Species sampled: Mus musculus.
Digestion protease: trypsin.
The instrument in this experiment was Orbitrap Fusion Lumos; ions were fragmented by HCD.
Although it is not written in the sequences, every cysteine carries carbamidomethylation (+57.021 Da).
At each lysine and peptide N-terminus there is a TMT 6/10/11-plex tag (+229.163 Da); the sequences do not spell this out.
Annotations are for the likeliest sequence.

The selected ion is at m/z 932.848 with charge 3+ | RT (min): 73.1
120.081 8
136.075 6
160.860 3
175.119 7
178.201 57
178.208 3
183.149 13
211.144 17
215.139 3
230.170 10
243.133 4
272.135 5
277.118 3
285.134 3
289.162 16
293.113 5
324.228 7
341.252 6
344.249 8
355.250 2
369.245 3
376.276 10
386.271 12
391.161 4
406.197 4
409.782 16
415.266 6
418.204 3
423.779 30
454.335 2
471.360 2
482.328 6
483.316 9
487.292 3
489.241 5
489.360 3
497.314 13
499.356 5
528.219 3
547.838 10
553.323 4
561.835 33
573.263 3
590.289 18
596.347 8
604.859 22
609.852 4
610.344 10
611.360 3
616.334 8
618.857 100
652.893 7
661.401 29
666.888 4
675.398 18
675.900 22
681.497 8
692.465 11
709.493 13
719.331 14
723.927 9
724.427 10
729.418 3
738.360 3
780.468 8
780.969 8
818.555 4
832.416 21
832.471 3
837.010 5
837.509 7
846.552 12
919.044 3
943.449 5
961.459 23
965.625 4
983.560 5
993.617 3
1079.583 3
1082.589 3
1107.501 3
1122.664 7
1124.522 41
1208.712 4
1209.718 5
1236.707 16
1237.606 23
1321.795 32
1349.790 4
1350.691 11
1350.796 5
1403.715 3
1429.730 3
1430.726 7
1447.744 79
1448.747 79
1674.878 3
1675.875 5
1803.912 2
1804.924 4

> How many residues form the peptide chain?
Residue count: 21.

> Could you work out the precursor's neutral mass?
2795.522 Da, i.e. (m/z − 1.00728) × 3.

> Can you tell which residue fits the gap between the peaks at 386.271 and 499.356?
It works out to 113.085, which fits leucine or isoleucine (L/I) (residue mass 113.084).

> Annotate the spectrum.
175.119 y1 +R, 289.162 y2 +N, 418.204 y3 +E, 489.241 y4 +A, 590.289 y5 +T, 719.331 y6 +E, 832.416 y7 +I, 961.459 y8 +E, 1124.522 y9 +Y, 1237.606 y10 +L, 1350.691 y11 +L, 1447.744 y12 +P, 1674.878 y14 +NI, 1803.912 y15 +E, 386.271 b1 +R, 499.356 b2 +I, 709.493 b4 +PL, 355.250 b4 2+, 846.552 b5 +H, 423.779 b5 2+, 993.617 b6 +F, 497.314 b6 2+, 1122.664 b7 +E, 561.835 b7 2+, 1236.707 b8 +N, 618.857 b8 2+, 1349.790 b9 +I, 675.398 b9 2+, 723.927 b10 2+ +P, 780.468 b11 2+ +L, 837.010 b12 2+ +L, 272.135 y2-NH3, 573.263 y5-NH3, 943.449 y8-H2O, 1107.501 y9-NH3, 1429.730 y12-H2O, 1430.726 y12-NH3, 482.328 b2-NH3, 692.465 b4-NH3, 415.266 b5-NH3 2+, 553.323 b7-NH3 2+, 609.852 b8-H2O 2+, 610.344 b8-NH3 2+, 666.888 b9-NH3 2+, 471.360 a2, 681.497 a4, 818.555 a5, 965.625 a6, 1208.712 a8, 1321.795 a9, 183.149 int. IP-CO, 211.144 int. IP, 215.139 int. EI-CO, 243.133 int. EI, 277.118 int. FE, 285.134 int. HF, 293.113 int. YE, 324.228 int. IPL, 391.161 int. FEN, 406.197 int. LYE, 487.292 int. PLLY, 528.219 int. HFEN, 616.334 int. PLLYE, 729.418 int. PLLYEI, 738.360 int. PLHFEN, 120.081 immonium F, 136.075 immonium Y, 230.170 tag ion, 675.900 b9 2+ 13C, 724.427 b10 2+ 13C, 780.969 b11 2+ 13C, 837.509 b12 2+ 13C, 1209.718 a8 13C, 1350.796 b9 13C, 1448.747 y12 13C, 1675.875 y14 13C, 1804.924 y15 13C

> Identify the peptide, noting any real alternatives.
RIPLHFENIPLLYEIETAENR
Reliability: very high, 99%

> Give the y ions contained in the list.
y1, y2, y3, y4, y5, y6, y7, y8, y9, y10, y11, y12, y14 and y15.

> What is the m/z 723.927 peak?
m/z: 723.927 | Ion: b10 2+ | Description: the first 10 residues (RIPLHFENIP), charge 2+